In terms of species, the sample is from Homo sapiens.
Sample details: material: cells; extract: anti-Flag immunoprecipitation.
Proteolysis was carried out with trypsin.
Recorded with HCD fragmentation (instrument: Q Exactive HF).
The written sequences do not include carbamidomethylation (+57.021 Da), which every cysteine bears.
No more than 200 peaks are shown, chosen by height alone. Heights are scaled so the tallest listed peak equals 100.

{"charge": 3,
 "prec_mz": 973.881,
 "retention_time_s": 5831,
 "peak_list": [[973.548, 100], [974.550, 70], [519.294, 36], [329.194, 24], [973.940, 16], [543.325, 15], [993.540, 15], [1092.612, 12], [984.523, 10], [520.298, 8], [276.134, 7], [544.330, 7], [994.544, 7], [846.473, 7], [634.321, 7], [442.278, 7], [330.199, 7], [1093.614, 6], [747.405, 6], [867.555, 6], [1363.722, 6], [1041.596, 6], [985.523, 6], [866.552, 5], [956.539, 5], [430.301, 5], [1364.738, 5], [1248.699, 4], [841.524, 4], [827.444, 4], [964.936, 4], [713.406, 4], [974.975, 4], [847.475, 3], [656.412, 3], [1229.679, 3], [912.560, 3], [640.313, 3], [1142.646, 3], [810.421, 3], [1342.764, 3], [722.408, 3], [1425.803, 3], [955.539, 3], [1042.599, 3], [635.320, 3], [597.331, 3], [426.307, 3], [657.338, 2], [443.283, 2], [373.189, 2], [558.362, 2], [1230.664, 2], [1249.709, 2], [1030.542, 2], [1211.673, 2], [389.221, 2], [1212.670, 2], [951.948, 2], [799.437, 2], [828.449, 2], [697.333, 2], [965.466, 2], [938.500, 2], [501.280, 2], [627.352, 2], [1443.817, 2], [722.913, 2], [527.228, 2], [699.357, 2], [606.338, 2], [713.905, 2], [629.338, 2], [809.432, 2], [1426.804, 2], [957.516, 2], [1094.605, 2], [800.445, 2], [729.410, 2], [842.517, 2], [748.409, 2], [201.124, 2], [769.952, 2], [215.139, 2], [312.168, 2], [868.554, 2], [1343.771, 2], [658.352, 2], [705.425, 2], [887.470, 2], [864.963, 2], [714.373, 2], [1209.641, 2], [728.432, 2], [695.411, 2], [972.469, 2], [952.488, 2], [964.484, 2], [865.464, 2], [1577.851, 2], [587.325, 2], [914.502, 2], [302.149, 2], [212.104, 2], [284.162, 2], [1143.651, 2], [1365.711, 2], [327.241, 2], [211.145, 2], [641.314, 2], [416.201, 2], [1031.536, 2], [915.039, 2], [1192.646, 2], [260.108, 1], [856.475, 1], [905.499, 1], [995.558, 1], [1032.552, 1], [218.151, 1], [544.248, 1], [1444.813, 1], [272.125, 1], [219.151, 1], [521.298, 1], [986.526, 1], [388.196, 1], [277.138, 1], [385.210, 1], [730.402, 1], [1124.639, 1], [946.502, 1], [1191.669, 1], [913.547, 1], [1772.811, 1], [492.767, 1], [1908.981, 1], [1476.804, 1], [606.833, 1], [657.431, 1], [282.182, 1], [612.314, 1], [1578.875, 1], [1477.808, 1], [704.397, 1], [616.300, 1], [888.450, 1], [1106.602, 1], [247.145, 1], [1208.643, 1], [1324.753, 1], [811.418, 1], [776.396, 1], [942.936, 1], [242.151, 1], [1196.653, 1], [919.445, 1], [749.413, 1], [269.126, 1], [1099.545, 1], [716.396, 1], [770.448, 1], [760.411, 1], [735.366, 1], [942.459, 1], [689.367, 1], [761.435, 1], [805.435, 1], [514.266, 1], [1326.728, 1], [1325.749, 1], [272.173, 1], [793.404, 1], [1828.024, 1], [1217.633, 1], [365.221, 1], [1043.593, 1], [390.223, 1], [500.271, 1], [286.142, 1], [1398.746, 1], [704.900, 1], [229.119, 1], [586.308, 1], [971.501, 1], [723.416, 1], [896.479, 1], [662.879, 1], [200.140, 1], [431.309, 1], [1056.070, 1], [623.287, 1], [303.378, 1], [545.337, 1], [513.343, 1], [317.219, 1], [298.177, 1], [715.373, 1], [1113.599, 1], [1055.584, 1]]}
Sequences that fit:
1) KVVVSTNIAETSLTIDGVVFVIDPGFAK (confidence 99%)
Modified residues: none; Intensity explained: 35%; Bond coverage: 22 of 27; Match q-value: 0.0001; Taxon: Homo sapiens; Precursor neutral mass: 2918.621 Da; Residues the ladder does not order: K1-V3, T6-N7, P24-G25, A27-K28
Peak labels:
| m/z | ion |
|---|---|
| 200.140 | y2-H2O |
| 201.124 | y2-NH3 |
| 211.145 | b2-NH3 |
| 215.139 | internal LT |
| 218.151 | y2 |
| 219.151 | internal VF-CO |
| 229.119 | internal ID |
| 247.145 | internal VF |
| 272.125 | internal DGV |
| 276.134 | internal GFA |
| 277.138 | internal GFA iso1 |
| 286.142 | internal IDG |
| 302.149 | internal PGF |
| 327.241 | b3 |
| 365.221 | y3 |
| 373.189 | internal PGFA |
| 385.210 | internal IDGV |
| 426.307 | b4 |
| 513.343 | b5 |
| 519.294 | y5 |
| 520.298 | y5 iso1 |
| 521.298 | y5 iso2 |
| 606.338 | b12-H2O^2 |
| 634.321 | y6 |
| 635.320 | y6 iso1 |
| 662.879 | b13-H2O^2 |
| 713.406 | b14-H2O^2 |
| 713.905 | b14-H2O^2 iso1 |
| 722.408 | b14^2 |
| 722.913 | b14^2 iso1 |
| 723.416 | b14^2 iso2 |
| 728.432 | b7 |
| 730.402 | y14-NH3^2 |
| 747.405 | y7 |
| 748.409 | y7 iso1 |
| 749.413 | y7 iso2 |
| 769.952 | b15-H2O^2 |
| 770.448 | b15-H2O^2 iso1 |
| 841.524 | b8 |
| 846.473 | y8 |
| 847.475 | y8 iso1 |
| 864.963 | b17^2 |
| 865.464 | b17^2 iso1 |
| 905.499 | b18-H2O^2 |
| 912.560 | b9 |
| 914.502 | b18^2 |
| 955.539 | b19-NH3^2 |
| 993.540 | y9 |
| 994.544 | y9 iso1 |
| 1041.596 | b10 |
| 1042.599 | b10 iso1 |
| 1092.612 | y10 |
| 1093.614 | y10 iso1 |
| 1124.639 | b11-H2O |
| 1142.646 | b11 |
| 1143.651 | b11 iso1 |
| 1191.669 | y11 |
| 1192.646 | b23-NH3^2 |
| 1211.673 | b12-H2O |
| 1212.670 | b12-H2O iso1 |
| 1229.679 | b12 |
| 1248.699 | y12 |
| 1249.709 | y12 iso1 |
| 1324.753 | b13-H2O |
| 1325.749 | b13-H2O iso1 |
| 1342.764 | b13 |
| 1343.771 | b13 iso1 |
| 1363.722 | y13 |
| 1425.803 | b14-H2O |
| 1426.804 | b14-H2O iso1 |
| 1443.817 | b14 |
| 1444.813 | b14 iso1 |
| 1476.804 | y14 |
| 1477.808 | y14 iso1 |
| 1577.851 | y15 |
| 1828.024 | b18 |